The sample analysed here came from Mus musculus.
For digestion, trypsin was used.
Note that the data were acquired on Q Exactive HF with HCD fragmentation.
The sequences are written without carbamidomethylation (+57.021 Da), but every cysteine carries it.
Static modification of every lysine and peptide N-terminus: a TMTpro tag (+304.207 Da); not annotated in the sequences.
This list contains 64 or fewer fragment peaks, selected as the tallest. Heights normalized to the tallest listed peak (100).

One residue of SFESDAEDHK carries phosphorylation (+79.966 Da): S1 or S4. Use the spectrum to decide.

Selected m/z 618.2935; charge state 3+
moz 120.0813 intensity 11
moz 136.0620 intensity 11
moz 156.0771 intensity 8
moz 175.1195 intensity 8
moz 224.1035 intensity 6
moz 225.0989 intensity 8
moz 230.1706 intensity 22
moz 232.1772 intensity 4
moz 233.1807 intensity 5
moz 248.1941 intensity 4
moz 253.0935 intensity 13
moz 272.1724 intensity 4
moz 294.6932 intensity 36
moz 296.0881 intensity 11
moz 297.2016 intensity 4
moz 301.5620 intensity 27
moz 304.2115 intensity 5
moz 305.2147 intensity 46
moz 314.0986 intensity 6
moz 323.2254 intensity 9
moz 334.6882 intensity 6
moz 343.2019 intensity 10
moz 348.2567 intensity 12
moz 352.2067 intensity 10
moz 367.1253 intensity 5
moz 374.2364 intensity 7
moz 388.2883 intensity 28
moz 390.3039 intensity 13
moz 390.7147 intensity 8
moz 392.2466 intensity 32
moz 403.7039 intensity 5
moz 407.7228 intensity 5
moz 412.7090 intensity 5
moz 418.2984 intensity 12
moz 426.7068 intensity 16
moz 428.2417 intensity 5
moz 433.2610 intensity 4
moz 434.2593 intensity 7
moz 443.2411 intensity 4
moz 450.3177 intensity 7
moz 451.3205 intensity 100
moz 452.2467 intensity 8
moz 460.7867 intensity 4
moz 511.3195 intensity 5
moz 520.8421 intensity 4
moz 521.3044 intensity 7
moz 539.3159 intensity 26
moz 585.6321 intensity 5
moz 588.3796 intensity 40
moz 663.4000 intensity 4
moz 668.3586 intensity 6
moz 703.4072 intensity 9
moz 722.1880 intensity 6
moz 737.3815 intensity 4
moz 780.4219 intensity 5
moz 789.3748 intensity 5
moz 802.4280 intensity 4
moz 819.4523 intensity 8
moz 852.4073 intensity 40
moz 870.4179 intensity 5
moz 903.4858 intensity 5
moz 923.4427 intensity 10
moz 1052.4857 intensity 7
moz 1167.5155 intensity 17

The site turns out to be S4: SFES[Phospho]DAEDHK. The signal assigned to b1 at 392.2466, b2 at 539.3159 and b3 at 668.3586 is compatible with S4 and not with S1.

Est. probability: 0.99
Fragment assignments:
120.08,immonium F
225.10,internal DH-CO
253.09,internal DH
294.69,y2²⁺
305.21,tag ion
343.20,y3-H2O²⁺
352.21,y3²⁺
392.25,b1
407.72,y4-H2O²⁺
443.24,y5-H2O²⁺
451.32,y1
452.25,y5²⁺
511.32,a2
521.30,b2-H2O
539.32,b2
585.63,parent-H3PO4³⁺
588.38,y2
668.36,b3
703.41,y3
737.38,b4-H3PO4
852.41,b5-H3PO4
903.49,y5
923.44,b6-H3PO4
1052.49,b7-H3PO4
1167.52,b8-H3PO4